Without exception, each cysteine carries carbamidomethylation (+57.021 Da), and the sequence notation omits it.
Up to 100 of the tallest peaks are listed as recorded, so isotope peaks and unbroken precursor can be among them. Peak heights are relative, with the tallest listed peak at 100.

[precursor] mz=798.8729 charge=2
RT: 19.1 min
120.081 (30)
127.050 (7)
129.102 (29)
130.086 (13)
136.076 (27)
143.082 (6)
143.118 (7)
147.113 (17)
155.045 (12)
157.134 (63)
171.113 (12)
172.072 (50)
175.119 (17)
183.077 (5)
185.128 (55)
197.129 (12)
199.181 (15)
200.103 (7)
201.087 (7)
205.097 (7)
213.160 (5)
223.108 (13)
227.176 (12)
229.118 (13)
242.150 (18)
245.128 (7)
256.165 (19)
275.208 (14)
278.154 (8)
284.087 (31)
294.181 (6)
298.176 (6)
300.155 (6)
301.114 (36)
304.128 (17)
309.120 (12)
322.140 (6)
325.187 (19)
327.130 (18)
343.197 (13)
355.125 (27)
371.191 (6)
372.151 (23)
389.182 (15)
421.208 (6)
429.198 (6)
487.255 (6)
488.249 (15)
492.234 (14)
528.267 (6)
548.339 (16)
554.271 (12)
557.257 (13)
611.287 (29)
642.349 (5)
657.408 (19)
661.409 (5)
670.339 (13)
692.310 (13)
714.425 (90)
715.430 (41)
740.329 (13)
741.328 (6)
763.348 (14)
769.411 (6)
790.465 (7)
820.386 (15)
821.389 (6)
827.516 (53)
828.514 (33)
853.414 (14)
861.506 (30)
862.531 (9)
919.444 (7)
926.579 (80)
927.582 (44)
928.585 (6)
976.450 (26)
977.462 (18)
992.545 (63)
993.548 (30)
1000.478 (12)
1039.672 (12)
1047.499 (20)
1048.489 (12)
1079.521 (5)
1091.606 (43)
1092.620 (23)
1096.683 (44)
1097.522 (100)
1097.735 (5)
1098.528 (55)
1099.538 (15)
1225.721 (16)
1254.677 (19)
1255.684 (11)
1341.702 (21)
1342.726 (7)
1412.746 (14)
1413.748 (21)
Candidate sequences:
1. GNEAQPFLEGFEMK [near certain]
Mods: none | Elemental formula: C71H105N17O23S | Matched intensity: 20% | Bond coverage: 9 of 13 | Residues whose order the peaks leave open: G1-N2, Q5-P6, G10-E12
Fragment annotation: 120.081 [imm. F] | 129.102 [y1-H2O+] | 130.086 [y1-NH3+] | 147.113 [y1+] | 155.045 [b2-NH3+] | 172.072 [b2+] | 278.154 [y2+] | 284.087 [b3-NH3+] | 300.155 [internal LEG] | 301.114 [b3+] | 355.125 [b4-NH3+] | 372.151 [b4+] | 389.182 [y3-H2O+] | 487.255 [internal PFLE] | 492.234 [y8-NH3++] | 611.287 [y5+] | 740.329 [y6+] | 741.328 [y6+ isotope] | 853.414 [y7+] | 1000.478 [y8+] | 1079.521 [y9-H2O+]

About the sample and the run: Sample conditions: organism: Helicobacter pylori. The digesting enzyme was trypsin.